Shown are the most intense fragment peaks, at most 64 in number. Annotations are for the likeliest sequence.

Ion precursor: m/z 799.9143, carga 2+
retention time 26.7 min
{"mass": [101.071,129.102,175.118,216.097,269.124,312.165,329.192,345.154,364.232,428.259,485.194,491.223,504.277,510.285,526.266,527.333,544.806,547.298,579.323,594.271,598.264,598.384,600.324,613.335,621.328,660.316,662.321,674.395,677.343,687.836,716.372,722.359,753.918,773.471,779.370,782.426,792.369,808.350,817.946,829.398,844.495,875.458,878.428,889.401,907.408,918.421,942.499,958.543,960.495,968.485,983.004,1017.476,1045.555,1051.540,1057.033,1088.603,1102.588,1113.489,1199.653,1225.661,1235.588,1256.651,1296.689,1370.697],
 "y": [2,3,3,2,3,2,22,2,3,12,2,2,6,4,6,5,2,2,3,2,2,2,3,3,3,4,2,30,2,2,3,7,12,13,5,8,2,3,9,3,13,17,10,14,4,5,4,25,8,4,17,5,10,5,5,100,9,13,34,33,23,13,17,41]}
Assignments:
y15: 1370.697
y12: 1199.653
y6: 674.395
y9: 958.543
y3: 329.192
y14-NH3: 1296.689
y8: 844.495
y13: 1256.651
y7: 773.471
y4: 428.259
y11: 1102.588
y5: 527.333
b10-H2O: 808.350
y12++: 600.324
y1: 175.118
int GGGP: 269.124
y3-NH3: 312.165
y15-NH3++: 677.343
First choice: VEGGGPGSNAVFVVPGR [99%]
Formula: C70H111N21O22 | Monoisotopic mass: 1597.8213 Da | Precursor error: -4.5 ppm | Share of listed intensity explained: 39% | Neutral mass: 1597.814 Da | Order not shown by the fragments: V1-E2, G7-S8, P15-G16

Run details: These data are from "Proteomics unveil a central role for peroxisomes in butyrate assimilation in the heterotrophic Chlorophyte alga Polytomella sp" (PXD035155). Organism(s): Polytomella sp. SAG 198.80. Recorded for this sample: strain: SAG 198.80; material: cells; medium: HBP medium with butyrate (1 gC/L); time: exponential growth phase. The protein sample was treated with trypsin for digestion. Instrument | Q Exactive HF.